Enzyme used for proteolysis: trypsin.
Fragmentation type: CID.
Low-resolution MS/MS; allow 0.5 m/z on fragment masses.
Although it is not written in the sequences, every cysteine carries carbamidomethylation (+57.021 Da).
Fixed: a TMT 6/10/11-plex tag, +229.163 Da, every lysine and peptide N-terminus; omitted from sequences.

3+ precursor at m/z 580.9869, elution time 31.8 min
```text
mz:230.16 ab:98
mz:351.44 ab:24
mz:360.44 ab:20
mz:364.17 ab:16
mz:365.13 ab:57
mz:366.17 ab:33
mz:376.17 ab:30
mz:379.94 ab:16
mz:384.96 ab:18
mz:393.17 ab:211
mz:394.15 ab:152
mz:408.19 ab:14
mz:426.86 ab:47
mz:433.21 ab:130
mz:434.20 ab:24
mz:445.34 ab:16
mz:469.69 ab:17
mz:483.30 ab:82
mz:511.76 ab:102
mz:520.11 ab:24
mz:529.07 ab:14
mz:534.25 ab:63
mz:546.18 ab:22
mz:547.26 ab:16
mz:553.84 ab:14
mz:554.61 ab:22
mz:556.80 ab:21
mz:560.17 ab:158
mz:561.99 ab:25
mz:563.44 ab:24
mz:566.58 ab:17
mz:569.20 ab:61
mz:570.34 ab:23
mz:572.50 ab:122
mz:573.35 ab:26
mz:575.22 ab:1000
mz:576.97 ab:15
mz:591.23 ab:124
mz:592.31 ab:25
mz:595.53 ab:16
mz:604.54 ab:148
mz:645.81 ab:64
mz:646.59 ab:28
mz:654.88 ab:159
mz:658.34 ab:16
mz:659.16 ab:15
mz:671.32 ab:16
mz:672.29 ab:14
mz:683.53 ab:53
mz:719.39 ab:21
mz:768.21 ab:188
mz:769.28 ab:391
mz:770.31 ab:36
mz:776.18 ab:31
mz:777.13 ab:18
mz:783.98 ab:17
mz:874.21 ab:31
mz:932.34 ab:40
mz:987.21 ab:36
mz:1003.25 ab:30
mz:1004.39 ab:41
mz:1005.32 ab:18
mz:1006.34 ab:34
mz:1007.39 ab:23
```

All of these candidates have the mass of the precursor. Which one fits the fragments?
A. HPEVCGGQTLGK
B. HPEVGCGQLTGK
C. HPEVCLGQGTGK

C: HPEVCLGQGTGK. Totals of matched b and y ions: 9 for A, 8 for B and 15 for C.

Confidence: near certain, 99%
Peak labels:
  376.17 y1
  433.21 y2
  434.20 y2 isotope
  483.30 b6 2+
  511.76 b7 2+
  534.25 y3
  591.23 y4
  592.31 y4 isotope
  604.54 b9 2+
  654.88 b10 2+
  683.53 b11 2+
  719.39 y5